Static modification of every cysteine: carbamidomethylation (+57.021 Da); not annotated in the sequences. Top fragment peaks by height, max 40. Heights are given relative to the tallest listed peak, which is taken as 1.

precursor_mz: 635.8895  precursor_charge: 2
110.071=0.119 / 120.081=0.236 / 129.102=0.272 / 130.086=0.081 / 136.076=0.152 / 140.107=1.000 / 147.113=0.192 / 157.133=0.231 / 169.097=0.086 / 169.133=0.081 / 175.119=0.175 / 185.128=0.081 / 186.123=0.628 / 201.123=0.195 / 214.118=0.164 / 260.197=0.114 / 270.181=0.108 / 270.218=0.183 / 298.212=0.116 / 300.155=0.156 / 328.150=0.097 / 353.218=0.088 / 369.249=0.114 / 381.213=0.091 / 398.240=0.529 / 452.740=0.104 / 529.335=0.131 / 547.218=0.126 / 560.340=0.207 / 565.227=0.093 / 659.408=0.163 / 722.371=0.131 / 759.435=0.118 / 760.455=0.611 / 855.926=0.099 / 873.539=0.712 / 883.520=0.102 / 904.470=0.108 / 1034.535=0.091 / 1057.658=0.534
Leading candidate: NVK(prop)LTVSNVLK [very likely, 90%]
Elemental formula: C57H103N15O17
Mass error: -0.9 ppm
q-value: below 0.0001
Protein match: Transferrin receptor protein 1 (TFRC, P02786)
Position in protein: 372-382
Organism: Homo sapiens
Residues the ladder does not order: N1-V2, S7-V9
Annotation: y1 +K (147.113); y2 +L (260.197); y5 +SNV (560.340); y6 +V (659.408); y7 +T (760.455); y8 +L (873.539); y9 +K(prop) (1057.658); y9^2+ (529.335); b2 +NV (214.118); b3 +K(prop) (398.240); y1-18 (129.102); y1-17 (130.086); b3-17 (381.213); a2 (186.123); internal-TV (201.123); internal-K(prop)L-28 (270.218); internal-K(prop)L (298.212)

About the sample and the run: Species in the dataset: Escherichia coli and Homo sapiens. The sample: strain: A549; material: cells; treatment: 4% formaldehyde fixation; dose: 1 mM labeling reagent; time: 30 min labeling; medium: Ham's F-12K with 10% FBS. The protein sample was treated with trypsin for digestion. Fragmentation was carried out by HCD, with Orbitrap Eclipse as the instrument.